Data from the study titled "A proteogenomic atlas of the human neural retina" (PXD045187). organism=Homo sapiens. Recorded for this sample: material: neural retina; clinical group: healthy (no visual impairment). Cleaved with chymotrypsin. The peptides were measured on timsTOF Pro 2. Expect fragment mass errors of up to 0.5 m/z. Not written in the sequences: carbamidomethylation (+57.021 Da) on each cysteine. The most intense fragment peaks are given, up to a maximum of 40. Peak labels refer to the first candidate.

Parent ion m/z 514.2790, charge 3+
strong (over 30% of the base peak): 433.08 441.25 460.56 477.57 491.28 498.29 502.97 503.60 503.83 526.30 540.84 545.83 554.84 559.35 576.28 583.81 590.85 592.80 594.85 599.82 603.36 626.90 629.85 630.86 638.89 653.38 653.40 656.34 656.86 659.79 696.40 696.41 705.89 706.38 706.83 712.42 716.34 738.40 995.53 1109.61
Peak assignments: y4 433.08; y12^2 706.83; b8 995.53; b8^2 498.29; b9^2 554.84; b10^2 603.36; b12^2 696.41
Hits: {"EKLKDHMLIPVSM": "99%"}
Chemical formula: C68H117N17O19S2 | Calculated monoisotopic mass: 1539.8153 Da | Mass error: -0.1 ppm | Explained intensity: 22% | Bonds covered: 5 of 12 | Source protein: N(G),N(G)-dimethylarginine dimethylaminohydrolase 1 (DDAH1, O94760) | Location: 250-262 | Observed mass: 1539.815 Da | Cleavage: one end was not made by the enzyme | Order not fixed by the main ion series: K2-L8, V11-S12